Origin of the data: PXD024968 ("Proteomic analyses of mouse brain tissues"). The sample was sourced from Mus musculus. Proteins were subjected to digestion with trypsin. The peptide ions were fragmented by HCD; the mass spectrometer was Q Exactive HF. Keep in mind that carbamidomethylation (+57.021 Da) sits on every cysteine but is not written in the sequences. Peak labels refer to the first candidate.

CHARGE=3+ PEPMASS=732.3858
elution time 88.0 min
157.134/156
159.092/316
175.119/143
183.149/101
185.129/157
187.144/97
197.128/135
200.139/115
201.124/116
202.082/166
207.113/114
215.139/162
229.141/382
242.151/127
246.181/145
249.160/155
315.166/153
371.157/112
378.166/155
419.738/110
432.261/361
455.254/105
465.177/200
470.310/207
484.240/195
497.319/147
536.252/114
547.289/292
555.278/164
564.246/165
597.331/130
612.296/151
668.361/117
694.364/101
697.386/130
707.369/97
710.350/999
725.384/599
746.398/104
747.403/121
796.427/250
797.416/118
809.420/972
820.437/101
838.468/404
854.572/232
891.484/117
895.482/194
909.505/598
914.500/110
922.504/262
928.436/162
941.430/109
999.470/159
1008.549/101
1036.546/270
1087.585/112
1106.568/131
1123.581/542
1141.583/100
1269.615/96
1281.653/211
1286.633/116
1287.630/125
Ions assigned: y2 at 246.181, y3 at 432.261, y4 at 547.289, y5 at 710.350, y6 at 809.420, y7 at 922.504, y8 at 1036.546, y9 at 1123.581, y10 at 1286.633, b5 at 484.240, b6 at 597.331, b7 at 668.361, b8 at 725.384, b9 at 838.468, b10 at 909.505, y10-NH3 at 1269.615, b8-H2O at 707.369, b12-H2O at 1141.583, a2 at 183.149, a8 at 697.386, internal-AL-CO at 157.134, internal-AL at 185.129, internal-SN at 202.082, internal-LAG at 242.151, internal-SNL at 315.166, internal-PDSA at 371.157, internal-VYD at 378.166, internal-YDW at 465.177, internal-PDSALA at 555.278, internal-VYDW at 564.246, imm. W at 159.092, y10 iso1 at 1287.630
Interpretation: LPDSALAGLAYSNLVYDWVK (99%)
Monoisotopic mass: 2194.1310 Da
Precursor mass error: +2.1 ppm
Share of listed intensity explained: 65%
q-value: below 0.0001